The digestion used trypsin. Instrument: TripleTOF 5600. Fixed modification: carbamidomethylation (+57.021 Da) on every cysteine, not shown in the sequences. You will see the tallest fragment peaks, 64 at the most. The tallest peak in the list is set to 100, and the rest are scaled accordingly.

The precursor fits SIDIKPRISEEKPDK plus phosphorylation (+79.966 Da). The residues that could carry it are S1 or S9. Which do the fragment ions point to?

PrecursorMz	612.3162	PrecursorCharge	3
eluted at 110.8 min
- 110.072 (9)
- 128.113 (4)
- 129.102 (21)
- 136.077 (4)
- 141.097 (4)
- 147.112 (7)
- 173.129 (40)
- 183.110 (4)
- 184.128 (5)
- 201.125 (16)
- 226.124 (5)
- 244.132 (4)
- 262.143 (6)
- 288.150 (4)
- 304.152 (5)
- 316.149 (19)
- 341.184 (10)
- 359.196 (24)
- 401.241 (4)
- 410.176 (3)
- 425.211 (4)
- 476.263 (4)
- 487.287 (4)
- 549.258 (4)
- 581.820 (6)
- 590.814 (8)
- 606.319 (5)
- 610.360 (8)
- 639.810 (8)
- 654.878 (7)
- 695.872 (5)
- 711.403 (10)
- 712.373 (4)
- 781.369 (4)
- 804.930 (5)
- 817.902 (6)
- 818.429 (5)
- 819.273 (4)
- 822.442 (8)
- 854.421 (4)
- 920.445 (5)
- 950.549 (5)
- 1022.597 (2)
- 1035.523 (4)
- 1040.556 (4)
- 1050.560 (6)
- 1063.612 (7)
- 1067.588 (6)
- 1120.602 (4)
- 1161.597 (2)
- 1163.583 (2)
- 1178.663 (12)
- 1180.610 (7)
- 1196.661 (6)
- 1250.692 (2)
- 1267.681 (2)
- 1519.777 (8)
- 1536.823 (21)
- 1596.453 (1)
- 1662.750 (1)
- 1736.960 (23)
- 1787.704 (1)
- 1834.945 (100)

The ion evidence from b2 at 201.125, b3 at 316.149 and y12 at 1519.777 matches a modified S9 and not a modification on S1. Site = S9; peptide = SIDIKPRIS[Phospho]EEKPDK.

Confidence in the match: 99%
Assignments:
129.102,y1-H2O
147.112,y1
173.129,a2
183.110,b2-H2O
201.125,b2
244.132,y2-H2O
262.143,y2
288.150,a3
316.149,b3
341.184,y3-H2O
359.196,y3
487.287,y4
590.814,y10-H3PO4²⁺
606.319,precursor-H2O³⁺
639.810,y10²⁺
654.878,y11-H3PO4²⁺
711.403,y12-H3PO4²⁺
817.902,y13²⁺
1180.610,y10-H3PO4
1250.692,b11-H3PO4
1519.777,y12
1536.823,y13-H3PO4